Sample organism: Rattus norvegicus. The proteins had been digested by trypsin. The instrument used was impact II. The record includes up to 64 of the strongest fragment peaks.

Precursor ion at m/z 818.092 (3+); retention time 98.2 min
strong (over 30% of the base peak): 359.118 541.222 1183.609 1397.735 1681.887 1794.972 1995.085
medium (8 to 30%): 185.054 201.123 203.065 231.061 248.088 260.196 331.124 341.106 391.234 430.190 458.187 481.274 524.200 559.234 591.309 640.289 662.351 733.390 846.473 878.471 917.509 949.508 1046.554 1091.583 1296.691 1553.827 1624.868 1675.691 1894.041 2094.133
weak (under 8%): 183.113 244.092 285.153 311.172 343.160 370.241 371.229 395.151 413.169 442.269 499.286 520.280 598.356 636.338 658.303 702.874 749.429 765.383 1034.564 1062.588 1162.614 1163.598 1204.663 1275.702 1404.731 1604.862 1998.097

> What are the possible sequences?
{"DDQVTVIGAGVTLHEALAAAEMLK": "almost certain, 99%"}

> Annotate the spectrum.
b3	359.118
y17	1681.887
y18	1794.972
y20	1995.085
y11	1183.609
b5-H2O	541.222
y13	1397.735
b4	458.187
b2	231.061
b6-H2O	640.289
y19	1894.041
y15	1553.827
b5	559.234
y5	591.309
y9	917.509
y16	1624.868
y10	1046.554
y3	391.234
y12	1296.691
y2	260.196
y8	846.473
y7	733.390
a3	331.124
y6	662.351
a2	203.065
b3-H2O	341.106
a4	430.190
internal VT	201.123
internal DQ	244.092
y4	520.280
b6	658.303
internal GAGV	285.153
internal TVIG	371.229
internal VT-H2O	183.113
internal DQV	343.160

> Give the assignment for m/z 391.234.
You are looking at y3 at m/z 391.234, which corresponds to the last 3 residues (MLK), charge 1+.

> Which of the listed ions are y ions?
y2, y3, y4, y5, y6, y7, y8, y9, y10, y11, y12, y13, y15, y16, y17, y18, y19 and y20.

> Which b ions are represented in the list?
b2, b3, b4, b5 and b6.

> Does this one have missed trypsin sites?
Missed cleavages: none.